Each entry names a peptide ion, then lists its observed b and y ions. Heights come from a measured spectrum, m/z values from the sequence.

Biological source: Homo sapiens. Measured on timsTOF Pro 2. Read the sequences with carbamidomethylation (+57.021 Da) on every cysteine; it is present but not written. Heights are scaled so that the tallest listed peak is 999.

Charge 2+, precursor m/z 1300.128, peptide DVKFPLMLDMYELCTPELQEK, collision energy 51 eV
343.198 738 b3
743.393 285 y6
1246.598 999 y10
1540.702 309 y12
1595.785 285 b13
1655.729 571 y13

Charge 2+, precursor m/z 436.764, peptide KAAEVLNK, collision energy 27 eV
261.156 263 y2
271.176 141 b3
374.240 663 y3
400.219 190 b4
473.308 361 y4
499.287 443 b5
602.351 604 y5
612.372 443 b6
673.388 424 y6
726.414 278 b7
744.425 999 y7

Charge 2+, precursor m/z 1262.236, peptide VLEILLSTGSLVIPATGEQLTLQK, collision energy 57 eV
455.286 539 b4
489.303 710 y4
568.370 315 b5
602.387 263 y5
681.455 145 b6
730.446 289 y6
768.487 946 b7
916.510 368 y8
1185.647 999 y11
1298.731 289 y12
1338.824 736 b13
1397.800 342 y13
1510.884 552 y14

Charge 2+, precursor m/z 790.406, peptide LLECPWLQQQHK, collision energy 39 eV
227.175 324 b2
356.218 577 b3
516.249 703 b4
540.289 563 y4
613.301 999 b5
668.347 506 y5
781.432 436 y6
912.465 506 b7
967.511 718 y7
1064.564 661 y8
1224.594 492 y9
1353.637 141 y10

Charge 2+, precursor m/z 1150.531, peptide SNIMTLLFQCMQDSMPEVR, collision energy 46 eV
274.187 905 y2
446.207 434 b4
500.283 999 y4
660.339 434 b6
773.423 415 b7
1252.512 189 y10
1380.570 735 y11
1527.639 434 y12